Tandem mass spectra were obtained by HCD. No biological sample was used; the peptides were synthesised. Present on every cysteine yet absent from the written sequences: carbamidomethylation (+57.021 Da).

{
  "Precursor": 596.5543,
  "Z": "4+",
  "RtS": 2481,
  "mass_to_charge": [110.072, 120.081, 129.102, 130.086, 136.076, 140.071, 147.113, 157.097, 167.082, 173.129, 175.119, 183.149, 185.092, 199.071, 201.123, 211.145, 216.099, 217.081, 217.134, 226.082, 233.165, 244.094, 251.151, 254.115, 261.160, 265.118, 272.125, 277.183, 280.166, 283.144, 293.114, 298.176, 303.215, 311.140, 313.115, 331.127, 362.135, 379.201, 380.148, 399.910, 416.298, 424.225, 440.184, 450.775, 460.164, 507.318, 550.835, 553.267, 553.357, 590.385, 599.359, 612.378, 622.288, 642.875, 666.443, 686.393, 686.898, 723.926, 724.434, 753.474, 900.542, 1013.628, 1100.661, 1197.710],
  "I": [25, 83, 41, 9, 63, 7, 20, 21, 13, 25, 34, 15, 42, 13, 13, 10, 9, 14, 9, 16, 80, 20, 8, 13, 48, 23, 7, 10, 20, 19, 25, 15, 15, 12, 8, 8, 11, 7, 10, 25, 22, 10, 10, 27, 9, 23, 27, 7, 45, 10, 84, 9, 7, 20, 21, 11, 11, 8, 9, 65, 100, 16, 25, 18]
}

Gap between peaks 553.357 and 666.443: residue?
The distance between the peaks is 113.086, which fits the residue mass of leucine or isoleucine (L/I), 113.084.

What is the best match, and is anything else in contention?
IFYESENESSPSIFSIHLKR, probability 99%

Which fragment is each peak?
  900.542 y7
  599.359 y10++
  120.081 immonium F
  233.165 a2
  753.474 y6
  136.076 immonium Y
  261.160 b2
  553.357 y4
  185.092 internal SP
  175.119 y1
  450.775 y7++
  550.835 y9++
  110.072 immonium H
  173.129 internal SI-CO
  1100.661 y9
  293.114 internal YE
  399.910 y10+++
  507.318 y8++
  265.118 internal YE-CO
  416.298 y3
  157.097 internal SP-CO
  666.443 y5
  280.166 internal PSI-H2O
  244.094 internal EN
  642.875 y11++
  283.144 internal FY-CO
  1197.710 y10
  1013.628 y8
  226.082 internal EN-H2O
  298.176 internal PSI
  303.215 y2
  217.081 internal ES
  167.082 internal SP-H2O
  254.115 internal SSP-H2O
  199.071 internal ES-H2O
  201.123 internal SI
  311.140 internal FY
  686.898 y12++ 13C
  362.135 internal YES-H2O
  686.393 y12++
  440.184 internal FYE
  277.183 y4++
  424.225 b3
  380.148 internal YES
  216.099 internal EN-CO
  313.115 internal SEN-H2O
  331.127 internal SEN
  251.151 internal IH
  272.125 internal SSP
  553.267 b4
  622.288 b5-H2O

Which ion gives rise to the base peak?
Assignment for m/z 900.542: y7, i.e. the last 7 residues (FSIHLKR), charge 1+.

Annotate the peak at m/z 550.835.
m/z 550.835 is due to y9++, that is, the last 9 residues (SIFSIHLKR), charge 2+.

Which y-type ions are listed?
y1, y2, y3, y4, y5, y6, y7, y8, y9, y10, y11 and y12.